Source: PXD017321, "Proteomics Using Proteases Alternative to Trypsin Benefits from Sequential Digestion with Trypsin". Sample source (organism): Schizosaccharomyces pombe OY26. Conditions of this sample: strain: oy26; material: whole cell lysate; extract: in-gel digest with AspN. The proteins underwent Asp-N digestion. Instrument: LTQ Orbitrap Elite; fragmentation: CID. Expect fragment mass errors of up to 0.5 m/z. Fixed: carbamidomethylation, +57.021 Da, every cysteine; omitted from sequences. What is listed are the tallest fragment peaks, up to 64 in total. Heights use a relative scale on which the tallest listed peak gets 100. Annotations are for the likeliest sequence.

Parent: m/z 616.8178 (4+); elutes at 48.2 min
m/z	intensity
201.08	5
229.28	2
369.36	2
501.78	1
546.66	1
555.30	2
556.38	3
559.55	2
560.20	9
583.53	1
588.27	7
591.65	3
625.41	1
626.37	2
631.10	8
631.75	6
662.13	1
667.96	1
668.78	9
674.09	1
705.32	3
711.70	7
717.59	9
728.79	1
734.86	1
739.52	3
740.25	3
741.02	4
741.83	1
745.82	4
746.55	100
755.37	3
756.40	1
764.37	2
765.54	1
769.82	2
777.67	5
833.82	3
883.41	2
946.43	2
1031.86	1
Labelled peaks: 201.08 -> a2, 229.28 -> b2, 591.65 -> y9^2, 746.55 -> y18^3, 755.37 -> y5, 756.40 -> y5+i, 769.82 -> y12^2, 833.82 -> y13^2, 946.43 -> y15^2
Top hit: DLSEEPKKENIAQVKEYCKR
Probability correct: 99%
Formula: C105H174N30O36S | Theoretical neutral mass: 2463.2428 Da | Error: -0.3 ppm | Explained intensity: 54% | Bond coverage: 6 of 19 | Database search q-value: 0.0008 | Organism: Schizosaccharomyces pombe | Termini: one end was not made by the enzyme | Residues the ladder does not order: D1-L2, S3-E5, P6-K7, E9-I11, A12-K15, E16-R20